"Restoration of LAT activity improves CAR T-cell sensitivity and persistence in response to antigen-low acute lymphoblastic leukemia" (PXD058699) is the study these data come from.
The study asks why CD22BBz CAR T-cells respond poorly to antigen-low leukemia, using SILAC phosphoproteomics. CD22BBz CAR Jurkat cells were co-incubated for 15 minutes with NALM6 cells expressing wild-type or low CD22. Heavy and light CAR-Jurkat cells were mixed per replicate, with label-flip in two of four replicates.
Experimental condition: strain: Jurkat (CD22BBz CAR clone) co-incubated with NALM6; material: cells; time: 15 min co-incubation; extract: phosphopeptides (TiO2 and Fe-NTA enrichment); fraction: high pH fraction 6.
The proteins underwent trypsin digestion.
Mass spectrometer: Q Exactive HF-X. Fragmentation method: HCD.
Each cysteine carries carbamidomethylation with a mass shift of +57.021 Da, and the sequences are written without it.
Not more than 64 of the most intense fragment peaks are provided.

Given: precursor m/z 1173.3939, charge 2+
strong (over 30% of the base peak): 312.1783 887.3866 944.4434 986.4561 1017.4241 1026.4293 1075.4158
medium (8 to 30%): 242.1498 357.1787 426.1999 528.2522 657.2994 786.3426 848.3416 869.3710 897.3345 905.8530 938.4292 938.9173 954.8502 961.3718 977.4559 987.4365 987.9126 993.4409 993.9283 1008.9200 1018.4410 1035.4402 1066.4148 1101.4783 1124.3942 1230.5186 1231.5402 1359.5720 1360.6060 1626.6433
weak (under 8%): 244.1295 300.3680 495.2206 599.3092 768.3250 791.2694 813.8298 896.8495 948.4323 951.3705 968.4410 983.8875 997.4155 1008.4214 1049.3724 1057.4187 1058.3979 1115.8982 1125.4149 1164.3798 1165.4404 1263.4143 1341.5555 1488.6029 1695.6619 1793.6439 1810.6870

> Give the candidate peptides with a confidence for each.
LQDS[Phospho]S[Phospho]S[Phospho]EEEDVTEETDHR (very strong, 99%)

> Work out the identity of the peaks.
b2 (242.1498); y2 (312.1783); b3 (357.1787); b4-H3PO4 (426.1999); y4 (528.2522); y5 (657.2994); y6-H2O (768.3250); y6 (786.3426); y7-H2O (869.3710); y7 (887.3866); y8-H2O (968.4410); y8 (986.4561); y9 (1101.4783); precursor-H3PO4²⁺ (1124.3942); precursor-H2O²⁺ (1164.3798); y10 (1230.5186); y11-H2O (1341.5555); y11 (1359.5720); y12 (1488.6029)

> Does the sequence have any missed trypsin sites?
None were missed.

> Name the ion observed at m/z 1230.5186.
It is y10 at m/z 1230.5186: the last 10 residues (EDVTEETDHR), charge 1+.